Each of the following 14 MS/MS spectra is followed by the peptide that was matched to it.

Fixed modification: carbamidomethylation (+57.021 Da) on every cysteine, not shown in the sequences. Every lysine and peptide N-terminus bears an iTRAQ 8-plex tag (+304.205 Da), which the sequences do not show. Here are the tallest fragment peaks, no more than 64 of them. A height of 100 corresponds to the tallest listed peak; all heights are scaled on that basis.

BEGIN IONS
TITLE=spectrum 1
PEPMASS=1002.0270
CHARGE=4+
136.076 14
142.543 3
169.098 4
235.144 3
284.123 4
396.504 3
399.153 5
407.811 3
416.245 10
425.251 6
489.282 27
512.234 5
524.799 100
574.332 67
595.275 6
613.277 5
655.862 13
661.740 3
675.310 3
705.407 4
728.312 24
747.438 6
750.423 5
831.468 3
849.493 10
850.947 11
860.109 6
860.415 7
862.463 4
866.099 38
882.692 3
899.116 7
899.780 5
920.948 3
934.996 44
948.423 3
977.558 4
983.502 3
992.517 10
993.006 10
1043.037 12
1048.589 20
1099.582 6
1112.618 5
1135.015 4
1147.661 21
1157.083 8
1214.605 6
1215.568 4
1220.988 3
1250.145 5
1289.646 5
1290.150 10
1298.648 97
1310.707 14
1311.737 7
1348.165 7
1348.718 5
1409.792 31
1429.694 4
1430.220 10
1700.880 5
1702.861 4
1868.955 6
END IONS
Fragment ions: 747.438 [y(7)]; 862.463 [y(8) +D]; 1112.618 [y(10) +HL]; 1700.880 [y(16)]; 850.947 [y(16)++]; 1868.955 [y(18) +PA]; 934.996 [y(18)++]; 992.517 [y(19)++ +D]; 1043.037 [y(20)++ +T]; 1099.582 [y(21)++ +L]; 1157.083 [y(22)++ +D]; 1214.605 [y(23)++ +D]; 1250.145 [y(24)++ +A]; 1298.648 [y(25)++ +P]; 866.099 [y(25)+++]; 1348.165 [y(26)++ +V]; 899.116 [y(26)+++]; 1429.694 [y(27)++ +Y]; 750.423 [b(5)]; 849.493 [b(6) +V]; 977.558 [b(7) +Q]; 1048.589 [b(8) +A]; 1147.661 [b(9) +V]; 1310.707 [b(10) +Y]; 1409.792 [b(11) +V]; 983.502 [y(19)-H2O++]; 1289.646 [y(25)-H2O++]; 1290.150 [y(25)-NH3++]; 169.098 [internal-PA]; 284.123 [internal-PAD]; 399.153 [internal-PADD]; 512.234 [internal-PADDL]; 136.076 [immonium Y]
Candidate: GSITSVQAVYVPADDLTDPAPATTFAHLDATTVLSR, 99%
PTMs: only the fixed ones | Elemental formula: C170[13C]7H282N45[15N]O59

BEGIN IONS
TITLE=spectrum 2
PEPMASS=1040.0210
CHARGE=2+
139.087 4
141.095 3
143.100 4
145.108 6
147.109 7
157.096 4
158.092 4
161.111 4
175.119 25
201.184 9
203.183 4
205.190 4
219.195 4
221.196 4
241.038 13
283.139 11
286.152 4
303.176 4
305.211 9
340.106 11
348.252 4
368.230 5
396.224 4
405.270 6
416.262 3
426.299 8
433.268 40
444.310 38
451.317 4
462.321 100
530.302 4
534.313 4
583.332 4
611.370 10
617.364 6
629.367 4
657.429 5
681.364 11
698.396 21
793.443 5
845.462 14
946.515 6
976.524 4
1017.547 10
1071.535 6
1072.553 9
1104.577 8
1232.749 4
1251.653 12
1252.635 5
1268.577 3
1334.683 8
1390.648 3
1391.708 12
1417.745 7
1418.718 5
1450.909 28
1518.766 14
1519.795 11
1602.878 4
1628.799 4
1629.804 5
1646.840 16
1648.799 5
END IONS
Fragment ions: 175.119 [y(1) +R]; 303.176 [y(2) +Q]; 416.262 [y(3) +I]; 530.302 [y(4) +N]; 698.396 [y(6) +PA]; 845.462 [y(7) +F]; 946.515 [y(8) +T]; 1017.547 [y(9) +A]; 1104.577 [y(10) +S]; 1251.653 [y(11) +F]; 433.268 [b(1) +Q]; 534.313 [b(2) +T]; 681.364 [b(3) +M(ox)]; 158.092 [y(1)-NH3]; 286.152 [y(2)-NH3]; 1334.683 [y(12)-CH4SO]; 405.270 [a(1)]; 283.139 [internal-PAN]; 396.224 [internal-PANI]; 305.211 [tag ion]
Candidate: QTM(ox)M(ox)FSATFPANIQR, 99%
PTMs: oxidation on M3 and oxidation on M4 | Elemental formula: C83[13C]7H143N24[15N]O27S2

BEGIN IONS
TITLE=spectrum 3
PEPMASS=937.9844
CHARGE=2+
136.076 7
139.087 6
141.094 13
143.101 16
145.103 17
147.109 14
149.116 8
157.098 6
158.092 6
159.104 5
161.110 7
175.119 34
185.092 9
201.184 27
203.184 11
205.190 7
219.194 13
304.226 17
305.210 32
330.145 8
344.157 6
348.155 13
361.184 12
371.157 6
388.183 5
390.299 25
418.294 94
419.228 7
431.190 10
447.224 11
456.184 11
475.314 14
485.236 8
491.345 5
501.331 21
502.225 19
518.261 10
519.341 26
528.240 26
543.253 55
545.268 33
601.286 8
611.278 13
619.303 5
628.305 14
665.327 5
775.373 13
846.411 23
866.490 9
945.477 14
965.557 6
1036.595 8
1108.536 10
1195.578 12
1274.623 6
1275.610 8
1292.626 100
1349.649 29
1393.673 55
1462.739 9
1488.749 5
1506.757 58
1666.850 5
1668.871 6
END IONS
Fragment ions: 175.119 [y(1) +R]; 361.184 [y(3) +GE]; 545.268 [y(5) +PS]; 418.294 [b(1) +I]; 519.341 [b(2) +T]; 866.490 [b(5) +PSY]; 965.557 [b(6) +V]; 1036.595 [b(7) +A]; 158.092 [y(1)-NH3]; 344.157 [y(3)-NH3]; 431.190 [y(4)-NH3]; 528.240 [y(5)-NH3]; 628.305 [y(6)-CH4SO]; 775.373 [y(7)-CH4SO]; 846.411 [y(8)-CH4SO]; 945.477 [y(9)-CH4SO]; 1108.536 [y(10)-CH4SO]; 1195.578 [y(11)-CH4SO]; 1292.626 [y(12)-CH4SO]; 1393.673 [y(13)-CH4SO]; 501.331 [b(2)-H2O]; 390.299 [a(1)]; 491.345 [a(2)]; 330.145 [internal-PSY-H2O]; 348.155 [internal-PSY]; 371.157 [internal-PSGE]; 447.224 [internal-PSYV]; 518.261 [internal-PSYVA]; 665.327 [internal-PSYVAF]; 136.076 [immonium Y]; 305.210 [tag ion]
Candidate: ITPSYVAFM(ox)PSGER, 99%
PTMs: oxidation on M9 | Elemental formula: C77[13C]7H131N20[15N]O25S

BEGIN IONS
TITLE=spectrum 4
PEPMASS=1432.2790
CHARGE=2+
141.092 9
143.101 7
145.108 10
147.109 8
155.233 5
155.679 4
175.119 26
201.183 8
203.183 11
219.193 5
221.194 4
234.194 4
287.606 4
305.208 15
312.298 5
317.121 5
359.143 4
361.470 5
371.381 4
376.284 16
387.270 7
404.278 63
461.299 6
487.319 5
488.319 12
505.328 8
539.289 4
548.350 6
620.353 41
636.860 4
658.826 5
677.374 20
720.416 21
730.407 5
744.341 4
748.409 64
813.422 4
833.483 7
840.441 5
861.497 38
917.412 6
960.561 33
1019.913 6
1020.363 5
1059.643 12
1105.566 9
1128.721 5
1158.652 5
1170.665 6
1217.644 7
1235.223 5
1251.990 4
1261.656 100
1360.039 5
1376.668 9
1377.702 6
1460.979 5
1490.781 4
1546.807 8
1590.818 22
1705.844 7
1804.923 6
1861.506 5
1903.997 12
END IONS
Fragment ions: 175.119 [y(1) +R]; 387.270 [y(3) +VL]; 488.319 [y(4) +T]; 1105.566 [y(9)]; 1261.656 [y(11) +GV]; 1376.668 [y(12) +D]; 1590.818 [y(14) +TI]; 1705.844 [y(15) +D]; 1804.923 [y(16) +V]; 1903.997 [y(17) +V]; 404.278 [b(1) +V]; 505.328 [b(2) +T]; 620.353 [b(3) +D]; 677.374 [b(4) +G]; 748.409 [b(5) +A]; 861.497 [b(6) +L]; 960.561 [b(7) +V]; 1059.643 [b(8) +V]; 487.319 [b(2)-H2O]; 730.407 [b(5)-H2O]; 376.284 [a(1)]; 720.416 [a(5)]
Candidate: VTDGALVVVDTIDGVCVQTETVLR, 99%
PTMs: only the fixed ones | Elemental formula: C116[13C]7H211N32[15N]O42S

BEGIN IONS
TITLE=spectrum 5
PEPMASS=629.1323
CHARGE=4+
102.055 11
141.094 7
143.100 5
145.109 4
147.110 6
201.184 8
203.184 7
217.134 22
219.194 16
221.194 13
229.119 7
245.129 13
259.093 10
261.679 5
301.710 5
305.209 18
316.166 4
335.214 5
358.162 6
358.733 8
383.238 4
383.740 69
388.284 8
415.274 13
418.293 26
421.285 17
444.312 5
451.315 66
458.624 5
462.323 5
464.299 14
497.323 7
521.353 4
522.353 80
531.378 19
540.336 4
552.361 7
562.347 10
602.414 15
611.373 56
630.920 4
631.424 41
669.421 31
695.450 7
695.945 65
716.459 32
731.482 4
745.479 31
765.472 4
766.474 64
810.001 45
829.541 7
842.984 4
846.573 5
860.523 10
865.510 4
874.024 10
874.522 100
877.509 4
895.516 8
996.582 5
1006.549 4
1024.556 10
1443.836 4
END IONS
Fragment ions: 451.315 [y(1) +K]; 522.353 [y(2) +A]; 261.679 [y(2)++]; 669.421 [y(3) +F]; 335.214 [y(3)++]; 766.474 [y(4) +P]; 383.740 [y(4)++]; 895.516 [y(5) +E]; 1024.556 [y(6) +E]; 842.984 [y(9)++ +KEV]; 418.293 [b(1) +L]; 531.378 [b(2) +L]; 602.414 [b(3) +A]; 716.459 [b(4) +N]; 829.541 [b(5) +L]; 631.424 [b(6)++ +K]; 695.945 [b(7)++ +E]; 745.479 [b(8)++ +V]; 810.001 [b(9)++ +E]; 874.522 [b(10)++ +E]; 996.582 [b(12)++ +PF]; 877.509 [y(5)-H2O]; 1006.549 [y(6)-H2O]; 865.510 [b(10)-H2O++]; 217.134 [internal-PF-CO]; 229.119 [internal-EV]; 245.129 [internal-PF]; 259.093 [internal-EE]; 316.166 [internal-PFA]; 358.162 [internal-EVE]; 562.347 [internal-KE]; 102.055 [immonium E]; 305.209 [tag ion]
Candidate: LLANLKEVEEPFAK, 99%
PTMs: only the fixed ones | Elemental formula: C95[13C]21H193N26[15N]3O31

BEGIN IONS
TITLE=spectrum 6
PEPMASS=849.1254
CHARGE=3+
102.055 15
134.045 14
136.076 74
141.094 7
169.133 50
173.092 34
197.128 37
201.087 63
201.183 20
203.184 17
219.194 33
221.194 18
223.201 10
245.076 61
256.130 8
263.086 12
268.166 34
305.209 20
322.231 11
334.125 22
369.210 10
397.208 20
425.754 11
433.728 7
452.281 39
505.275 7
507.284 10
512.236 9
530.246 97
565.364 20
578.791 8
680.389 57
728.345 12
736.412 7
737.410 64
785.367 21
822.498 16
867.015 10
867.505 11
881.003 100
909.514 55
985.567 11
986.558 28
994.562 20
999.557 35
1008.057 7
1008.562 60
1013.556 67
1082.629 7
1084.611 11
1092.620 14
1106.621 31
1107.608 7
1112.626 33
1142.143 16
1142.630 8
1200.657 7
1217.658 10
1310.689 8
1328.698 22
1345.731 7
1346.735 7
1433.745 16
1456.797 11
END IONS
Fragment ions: 134.045 [y(1) +D]; 263.086 [y(2) +E]; 334.125 [y(3) +A]; 530.246 [y(5) +PV]; 728.345 [y(7) +PT]; 785.367 [y(8) +G]; 1217.658 [y(9) +K]; 1433.745 [y(11) +SE]; 452.281 [b(1) +F]; 565.364 [b(2) +L]; 680.389 [b(3) +D]; 737.410 [b(4) +G]; 1013.556 [b(6) +IY]; 1112.626 [b(7) +V]; 1328.698 [b(9) +SE]; 881.003 [b(10)++ +K]; 909.514 [b(11)++ +G]; 1008.562 [b(13)++ +PT]; 1106.621 [b(15)++ +PV]; 1142.143 [b(16)++ +A]; 245.076 [y(2)-H2O]; 512.236 [y(5)-H2O]; 1310.689 [b(9)-H2O]; 999.557 [b(13)-H2O++]; 985.567 [a(6)]; 169.133 [internal-PV-CO]; 173.092 [internal-AE-CO]; 197.128 [internal-PV]; 201.087 [internal-AE]; 256.130 [internal-GPT]; 268.166 [internal-PVA]; 369.210 [internal-TPVA]; 397.208 [internal-PVAE]; 102.055 [immonium E]; 136.076 [immonium Y]; 305.209 [tag ion]
Candidate: FLDGIYVSEKGPTPVAED, 99%
PTMs: only the fixed ones | Elemental formula: C102[13C]14H181N25[15N]2O36

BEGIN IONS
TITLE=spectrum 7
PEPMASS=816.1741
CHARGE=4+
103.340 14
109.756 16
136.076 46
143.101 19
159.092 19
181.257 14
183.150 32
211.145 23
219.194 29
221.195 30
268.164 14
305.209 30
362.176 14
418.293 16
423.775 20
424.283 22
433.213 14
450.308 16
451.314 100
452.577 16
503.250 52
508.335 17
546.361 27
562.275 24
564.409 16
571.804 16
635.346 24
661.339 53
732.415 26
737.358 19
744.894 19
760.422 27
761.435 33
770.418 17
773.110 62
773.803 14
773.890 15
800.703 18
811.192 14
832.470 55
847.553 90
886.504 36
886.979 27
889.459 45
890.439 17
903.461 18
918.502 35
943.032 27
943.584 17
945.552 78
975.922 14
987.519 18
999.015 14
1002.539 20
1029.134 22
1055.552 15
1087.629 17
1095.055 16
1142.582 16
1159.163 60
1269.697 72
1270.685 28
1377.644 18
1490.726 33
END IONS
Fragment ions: 562.275 [y(4)]; 661.339 [y(5) +V]; 760.422 [y(6) +V]; 889.459 [y(7) +E]; 1002.539 [y(8) +L]; 1269.697 [y(11) +PGL]; 635.346 [y(11)++]; 943.032 [y(16)++]; 546.361 [b(2) +QI]; 732.415 [b(4) +DA]; 918.502 [b(5) +W]; 1377.644 [b(9)]; 1490.726 [b(10) +L]; 999.015 [y(17)-NH3++]; 268.164 [internal-PGL]; 503.250 [internal-PIYE]; 136.076 [immonium Y]; 159.092 [immonium W]
Candidate: QIDAWNTDELPIYEPGLLEVVQVCR, 90%
PTMs: only the fixed ones | Elemental formula: C139[13C]7H229N36[15N]O45S

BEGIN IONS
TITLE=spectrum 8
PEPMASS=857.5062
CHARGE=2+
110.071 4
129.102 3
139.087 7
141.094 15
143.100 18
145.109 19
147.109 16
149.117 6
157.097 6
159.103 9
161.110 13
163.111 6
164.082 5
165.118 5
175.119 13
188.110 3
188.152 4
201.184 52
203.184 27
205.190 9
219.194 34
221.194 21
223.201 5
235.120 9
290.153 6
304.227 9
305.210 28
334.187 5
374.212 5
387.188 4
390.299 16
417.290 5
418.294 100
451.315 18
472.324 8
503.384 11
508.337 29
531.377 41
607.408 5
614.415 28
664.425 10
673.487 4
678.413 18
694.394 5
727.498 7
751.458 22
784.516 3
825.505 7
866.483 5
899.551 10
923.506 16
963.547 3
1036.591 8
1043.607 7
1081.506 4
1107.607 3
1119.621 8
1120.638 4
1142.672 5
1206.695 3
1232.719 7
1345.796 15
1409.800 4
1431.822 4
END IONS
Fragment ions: 451.315 [y(1) +K]; 508.337 [y(2) +G]; 607.408 [y(3) +V]; 664.425 [y(4) +G]; 751.458 [y(5) +S]; 866.483 [y(6) +D]; 923.506 [y(7) +G]; 1036.591 [y(8) +I]; 418.294 [b(1) +L]; 531.377 [b(2) +L]; 678.413 [b(3) +M(ox)]; 963.547 [b(6) +IGD]; 1107.607 [b(8) +SG]; 1119.621 [y(9)-CH4SO]; 614.415 [b(3)-CH4SO]; 727.498 [b(4)-CH4SO]; 784.516 [b(5)-CH4SO]; 899.551 [b(6)-CH4SO]; 1142.672 [b(9)-CH4SO]; 390.299 [a(1)]; 503.384 [a(2)]; 825.505 [precursor-CH4SO++]; 374.212 [internal-LM(ox)I]; 305.210 [tag ion]
Candidate: LLM(ox)IGDSGVGK, 99%
PTMs: oxidation on M3 | Elemental formula: C61[13C]14H132N18[15N]2O22S

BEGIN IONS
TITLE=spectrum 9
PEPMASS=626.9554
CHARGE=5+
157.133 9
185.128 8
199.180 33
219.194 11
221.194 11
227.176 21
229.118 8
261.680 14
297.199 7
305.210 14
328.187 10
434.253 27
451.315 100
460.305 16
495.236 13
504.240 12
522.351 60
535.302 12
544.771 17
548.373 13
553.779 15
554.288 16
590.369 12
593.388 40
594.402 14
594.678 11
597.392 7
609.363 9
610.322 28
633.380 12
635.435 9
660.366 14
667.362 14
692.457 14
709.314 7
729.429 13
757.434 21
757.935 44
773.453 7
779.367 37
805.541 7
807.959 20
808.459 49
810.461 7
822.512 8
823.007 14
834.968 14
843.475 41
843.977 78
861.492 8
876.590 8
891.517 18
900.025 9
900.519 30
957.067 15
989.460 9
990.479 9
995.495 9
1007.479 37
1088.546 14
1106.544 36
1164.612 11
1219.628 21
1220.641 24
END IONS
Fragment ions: 451.315 [y(1) +K]; 522.351 [y(2) +A]; 261.680 [y(2)++]; 593.388 [y(3) +A]; 297.199 [y(3)++]; 692.457 [y(4) +V]; 805.541 [y(5) +L]; 876.590 [y(6) +A]; 757.434 [y(12)++]; 807.959 [y(13)++ +T]; 843.475 [y(14)++ +A]; 900.025 [y(15)++ +I]; 434.253 [b(1) +E]; 535.302 [b(2) +T]; 779.367 [b(4) +ED]; 1007.479 [b(6) +LD]; 1106.544 [b(7) +V]; 1219.628 [b(8) +I]; 834.968 [y(14)-NH3++]; 989.460 [b(6)-H2O]; 1088.546 [b(7)-H2O]; 157.133 [internal-IA-CO]; 185.128 [internal-IA]; 199.180 [internal-II-CO]; 227.176 [internal-II]; 229.118 [internal-DL]; 328.187 [internal-LDV]; 305.210 [tag ion]; 843.977 [y(14)++ iso1]; 1220.641 [b(8) iso1]
Candidate: ETEDLDVIIIATGSEVQHALVAAK, 99%
PTMs: only the fixed ones | Elemental formula: C124[13C]14H232N34[15N]2O45

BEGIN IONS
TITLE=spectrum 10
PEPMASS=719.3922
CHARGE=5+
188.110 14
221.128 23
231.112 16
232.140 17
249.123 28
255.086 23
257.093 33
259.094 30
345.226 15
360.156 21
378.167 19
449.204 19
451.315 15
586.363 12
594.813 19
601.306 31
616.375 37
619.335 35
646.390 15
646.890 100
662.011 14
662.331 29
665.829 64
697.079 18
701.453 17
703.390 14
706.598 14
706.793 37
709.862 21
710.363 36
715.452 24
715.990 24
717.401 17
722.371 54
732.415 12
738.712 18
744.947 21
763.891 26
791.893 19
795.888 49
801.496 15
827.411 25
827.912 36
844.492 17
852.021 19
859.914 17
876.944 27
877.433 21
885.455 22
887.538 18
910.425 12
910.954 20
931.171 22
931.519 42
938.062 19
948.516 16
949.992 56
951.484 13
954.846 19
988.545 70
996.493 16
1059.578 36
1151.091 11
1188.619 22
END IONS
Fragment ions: 601.306 [y(10)++]; 665.829 [y(11)++ +E]; 722.371 [y(12)++ +L]; 795.888 [y(13)++ +M(ox)]; 859.914 [y(14)++ +Q]; 910.425 [y(15)++ +T]; 996.493 [y(17)++ +TA]; 1151.091 [y(20)++ +PVI]; 619.335 [b(3) +EAN]; 732.415 [b(4) +I]; 646.890 [b(7)++ +AGK]; 744.947 [b(9)++ +PV]; 801.496 [b(10)++ +I]; 852.021 [b(11)++ +T]; 887.538 [b(12)++ +A]; 938.062 [b(13)++ +T]; 763.891 [y(13)-CH4SO++]; 706.598 [precursor-CH4SO^5]; 715.990 [precursor-NH3^5]; 706.793 [precursor-CH4SO^5 iso1]
Candidate: EANIAGKPVITATQM(ox)LESM(ox)INNPRPTR, 90%
PTMs: oxidation on M15 and oxidation on M19 | Elemental formula: C139[13C]14H262N44[15N]2O48S2

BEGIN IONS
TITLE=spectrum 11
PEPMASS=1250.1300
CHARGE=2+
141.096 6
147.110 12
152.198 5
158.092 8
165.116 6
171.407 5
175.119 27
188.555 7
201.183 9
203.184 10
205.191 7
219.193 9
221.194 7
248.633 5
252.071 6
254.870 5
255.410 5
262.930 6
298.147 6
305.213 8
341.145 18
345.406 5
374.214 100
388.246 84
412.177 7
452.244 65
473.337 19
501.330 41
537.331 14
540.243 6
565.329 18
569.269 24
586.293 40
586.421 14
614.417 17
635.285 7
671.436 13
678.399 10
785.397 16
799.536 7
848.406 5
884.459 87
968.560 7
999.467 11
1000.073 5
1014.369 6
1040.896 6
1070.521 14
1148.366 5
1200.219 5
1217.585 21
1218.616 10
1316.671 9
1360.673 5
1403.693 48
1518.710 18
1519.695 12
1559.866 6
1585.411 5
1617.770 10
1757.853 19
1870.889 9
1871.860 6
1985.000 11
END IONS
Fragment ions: 175.119 [y(1) +R]; 374.214 [y(3) +QA]; 586.293 [y(5) +PD]; 785.397 [y(7) +AQ]; 884.459 [y(8) +V]; 999.467 [y(9) +D]; 1070.521 [y(10) +A]; 1217.585 [y(11) +F]; 1316.671 [y(12) +V]; 1403.693 [y(13) +S]; 1518.710 [y(14) +D]; 1617.770 [y(15) +V]; 452.244 [b(1) +M(ox)]; 565.329 [b(2) +L]; 158.092 [y(1)-NH3]; 569.269 [y(5)-NH3]; 1757.853 [y(17)-CH4SO]; 501.330 [b(2)-CH4SO]; 614.417 [b(3)-CH4SO]; 671.436 [b(4)-CH4SO]; 537.331 [a(2)]; 341.145 [internal-QPD]; 305.213 [tag ion]
Candidate: M(ox)LIGM(ox)VDSVFADVAQPDQAR, 99%
PTMs: oxidation on M1 and oxidation on M5 | Elemental formula: C100[13C]7H175N28[15N]O35S2

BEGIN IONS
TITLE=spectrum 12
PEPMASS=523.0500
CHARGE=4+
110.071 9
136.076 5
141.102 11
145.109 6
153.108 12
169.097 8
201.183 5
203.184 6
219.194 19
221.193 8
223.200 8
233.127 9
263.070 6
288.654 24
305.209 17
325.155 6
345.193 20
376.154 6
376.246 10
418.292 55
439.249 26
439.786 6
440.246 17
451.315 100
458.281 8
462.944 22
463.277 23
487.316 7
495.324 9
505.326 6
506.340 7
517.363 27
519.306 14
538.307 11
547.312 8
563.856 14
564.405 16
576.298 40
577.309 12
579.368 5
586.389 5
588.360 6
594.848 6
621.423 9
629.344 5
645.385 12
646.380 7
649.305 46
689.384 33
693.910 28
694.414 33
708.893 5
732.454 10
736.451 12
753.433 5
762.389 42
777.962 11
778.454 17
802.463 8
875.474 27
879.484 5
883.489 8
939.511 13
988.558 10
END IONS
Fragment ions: 451.315 [y(1) +K]; 564.405 [y(2) +L]; 621.423 [y(3) +G]; 736.451 [y(4) +D]; 883.489 [y(5) +M(ox)]; 418.292 [b(1) +I]; 517.363 [b(2) +V]; 732.454 [b(4) +SQ]; 879.484 [b(5) +M(ox)]; 586.389 [b(3)-H2O]; 376.154 [internal-LM(ox)D]
Candidate: IVSQM(ox)LTLM(ox)DGLK, 99%
PTMs: oxidation on M5 and oxidation on M9 | Elemental formula: C77[13C]14H161N21[15N]2O27S2

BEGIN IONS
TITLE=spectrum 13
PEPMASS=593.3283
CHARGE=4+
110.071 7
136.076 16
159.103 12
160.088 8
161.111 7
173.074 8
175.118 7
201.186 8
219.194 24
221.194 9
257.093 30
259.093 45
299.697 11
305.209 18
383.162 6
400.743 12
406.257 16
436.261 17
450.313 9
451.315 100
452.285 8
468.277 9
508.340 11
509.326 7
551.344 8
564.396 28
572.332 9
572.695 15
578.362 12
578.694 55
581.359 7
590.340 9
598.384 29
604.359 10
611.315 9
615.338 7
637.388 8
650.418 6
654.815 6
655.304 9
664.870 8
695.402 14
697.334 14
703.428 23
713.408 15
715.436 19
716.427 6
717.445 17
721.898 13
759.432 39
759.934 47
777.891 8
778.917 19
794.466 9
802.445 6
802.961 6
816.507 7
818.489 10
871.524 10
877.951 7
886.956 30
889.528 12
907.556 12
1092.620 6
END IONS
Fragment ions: 451.315 [y(1) +K]; 598.384 [y(2) +F]; 299.697 [y(2)++]; 713.408 [y(3) +D]; 777.891 [y(10)++]; 406.257 [b(1) +T]; 590.340 [b(3) +PS]; 703.428 [b(4) +L]; 816.507 [b(5) +I]; 1092.620 [b(7) +FE]; 615.338 [b(8)++ +H]; 664.870 [b(9)++ +V]; 721.898 [b(10)++ +N]; 778.917 [b(11)++ +N]; 886.956 [b(13)++ +TD]; 581.359 [y(2)-NH3]; 695.402 [y(3)-H2O]; 572.332 [b(3)-H2O]; 877.951 [b(13)-H2O++]; 110.071 [immonium H]; 305.209 [tag ion]
Candidate: TPSLIFEHVNNTDFK, 99%
PTMs: only the fixed ones | Elemental formula: C94[13C]14H168N26[15N]2O31

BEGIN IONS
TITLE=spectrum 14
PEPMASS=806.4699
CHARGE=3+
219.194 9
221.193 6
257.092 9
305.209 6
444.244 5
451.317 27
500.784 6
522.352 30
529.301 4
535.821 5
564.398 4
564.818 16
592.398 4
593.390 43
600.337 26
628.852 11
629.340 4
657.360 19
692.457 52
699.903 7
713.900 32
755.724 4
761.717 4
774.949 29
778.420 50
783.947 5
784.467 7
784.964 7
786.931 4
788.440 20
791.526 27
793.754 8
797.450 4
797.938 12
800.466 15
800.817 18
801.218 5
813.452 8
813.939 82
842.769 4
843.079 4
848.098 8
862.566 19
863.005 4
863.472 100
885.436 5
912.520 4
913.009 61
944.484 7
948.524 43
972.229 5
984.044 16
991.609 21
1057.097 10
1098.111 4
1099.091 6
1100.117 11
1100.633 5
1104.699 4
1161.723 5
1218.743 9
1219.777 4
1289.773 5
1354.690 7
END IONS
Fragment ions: 451.317 [y(1) +K]; 522.352 [y(2) +A]; 593.390 [y(3) +A]; 692.457 [y(4) +V]; 791.526 [y(5) +V]; 862.566 [y(6) +A]; 991.609 [y(7) +E]; 1104.699 [y(8) +L]; 1161.723 [y(9) +G]; 1218.743 [y(10) +G]; 1289.773 [y(11) +A]; 444.244 [b(6)++]; 500.784 [b(7)++ +L]; 529.301 [b(8)++ +G]; 564.818 [b(9)++ +A]; 600.337 [b(10)++ +A]; 628.852 [b(11)++ +G]; 657.360 [b(12)++ +G]; 713.900 [b(13)++ +L]; 778.420 [b(14)++ +E]; 813.939 [b(15)++ +A]; 863.472 [b(16)++ +V]; 913.009 [b(17)++ +V]; 948.524 [b(18)++ +A]; 984.044 [b(19)++ +A]; 800.466 [precursor-H2O+++]
Candidate: SVTGHTLGAAGGLEAVVAAK, 99%
PTMs: only the fixed ones | Elemental formula: C92[13C]14H181N29[15N]2O32

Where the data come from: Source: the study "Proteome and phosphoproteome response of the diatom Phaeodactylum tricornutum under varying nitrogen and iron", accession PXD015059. The sample under study is from Phaeodactylum tricornutum. Proteolytic enzyme: trypsin. MS used: LTQ Orbitrap Velos.